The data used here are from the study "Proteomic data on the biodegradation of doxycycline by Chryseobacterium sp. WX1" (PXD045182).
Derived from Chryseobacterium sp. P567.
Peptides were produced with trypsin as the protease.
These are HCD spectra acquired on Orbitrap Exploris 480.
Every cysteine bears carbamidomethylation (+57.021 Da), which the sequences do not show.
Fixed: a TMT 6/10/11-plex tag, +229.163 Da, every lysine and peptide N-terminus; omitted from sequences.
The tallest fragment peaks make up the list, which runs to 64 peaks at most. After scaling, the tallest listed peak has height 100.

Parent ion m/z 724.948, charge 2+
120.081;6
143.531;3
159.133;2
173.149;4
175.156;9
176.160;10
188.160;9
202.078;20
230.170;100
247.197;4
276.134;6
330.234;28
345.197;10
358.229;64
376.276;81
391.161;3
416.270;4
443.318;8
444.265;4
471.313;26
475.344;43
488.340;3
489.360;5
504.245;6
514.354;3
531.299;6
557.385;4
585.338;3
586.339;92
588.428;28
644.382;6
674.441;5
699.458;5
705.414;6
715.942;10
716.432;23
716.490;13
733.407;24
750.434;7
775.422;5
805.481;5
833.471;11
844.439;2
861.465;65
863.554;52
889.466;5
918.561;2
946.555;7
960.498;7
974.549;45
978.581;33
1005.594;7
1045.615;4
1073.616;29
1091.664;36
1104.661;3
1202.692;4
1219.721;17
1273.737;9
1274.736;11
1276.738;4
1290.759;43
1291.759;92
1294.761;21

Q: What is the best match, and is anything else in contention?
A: QLDFQIVK (very strong)

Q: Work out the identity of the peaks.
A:
  230.170 whole tag
  586.339 b3+
  376.276 y1+
  861.465 b5+
  358.229 b1+
  863.554 y5+
  974.549 b6+
  475.344 y2+
  1091.664 y7+
  978.581 y6+
  1073.616 b7+
  330.234 a1+
  588.428 y3+
  471.313 b2+
  733.407 b4+
  716.432 parent-NH3++
  716.490 y4+
  833.471 a5+
  715.942 parent-H2O++
  443.318 a2+
  946.555 a6+
  504.245 LDFQ internal
  705.414 a4+
  276.134 FQ internal
  120.081 imm. F
  699.458 y4-NH3+
  391.161 DFQ internal
  844.439 b5-NH3+